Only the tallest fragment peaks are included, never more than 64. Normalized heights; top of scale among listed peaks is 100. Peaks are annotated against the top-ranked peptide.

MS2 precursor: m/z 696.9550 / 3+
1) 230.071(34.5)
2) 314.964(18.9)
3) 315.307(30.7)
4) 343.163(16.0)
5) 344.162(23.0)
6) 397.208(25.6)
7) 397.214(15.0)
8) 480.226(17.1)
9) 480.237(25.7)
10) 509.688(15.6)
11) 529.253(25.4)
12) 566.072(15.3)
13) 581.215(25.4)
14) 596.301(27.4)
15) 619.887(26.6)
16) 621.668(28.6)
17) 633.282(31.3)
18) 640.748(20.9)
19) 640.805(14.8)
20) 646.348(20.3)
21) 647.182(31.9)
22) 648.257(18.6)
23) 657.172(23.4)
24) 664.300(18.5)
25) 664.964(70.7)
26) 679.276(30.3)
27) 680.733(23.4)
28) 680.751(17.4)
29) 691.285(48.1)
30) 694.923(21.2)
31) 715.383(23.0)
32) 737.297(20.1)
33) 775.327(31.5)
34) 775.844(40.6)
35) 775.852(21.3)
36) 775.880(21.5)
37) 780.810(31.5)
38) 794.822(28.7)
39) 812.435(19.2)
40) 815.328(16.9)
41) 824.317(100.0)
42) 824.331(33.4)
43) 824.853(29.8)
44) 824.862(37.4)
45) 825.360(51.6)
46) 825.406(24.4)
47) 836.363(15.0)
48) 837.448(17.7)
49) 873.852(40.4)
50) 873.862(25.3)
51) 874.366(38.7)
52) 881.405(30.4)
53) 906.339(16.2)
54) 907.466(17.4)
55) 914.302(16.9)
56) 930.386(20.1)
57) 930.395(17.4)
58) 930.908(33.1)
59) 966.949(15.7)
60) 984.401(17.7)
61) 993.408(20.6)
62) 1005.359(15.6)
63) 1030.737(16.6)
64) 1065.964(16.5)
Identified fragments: {"680.75": "y10²⁺", "737.30": "y11²⁺ +I", "780.81": "y12²⁺ +S", "824.32": "y13²⁺ +S", "873.85": "y14²⁺ +V", "930.40": "y15²⁺ +L", "343.16": "b3 +DNL", "529.25": "b5 +VS", "775.33": "y13-H3PO4²⁺", "815.33": "y13-H2O²⁺", "824.86": "y14-H3PO4²⁺", "881.41": "y15-H3PO4²⁺", "794.82": "b14-H3PO4²⁺", "664.30": "precursor-H3PO4³⁺", "691.29": "precursor-NH3³⁺", "825.36": "y14-H3PO4²⁺ iso1"}
Putative peptide: DNLVSSIHT[Phospho]DDS[Phospho]LEVER
Confidence: moderate, 80%
Other possibilities: DNLVSS[Phospho]IHTDDS[Phospho]LEVER (very weak, 5%)
Protein match: Zinc finger MYM-type protein 4 (ZMYM4, Q5VZL5) | Measured neutral mass: 2087.843 Da

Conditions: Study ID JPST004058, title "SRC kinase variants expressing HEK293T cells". Sampled organism(s): Homo sapiens. Experimental condition: strain: HEK293T; material: cell lysate; extract: TiO2 phosphopeptide enrichment. The proteins underwent trypsin digestion.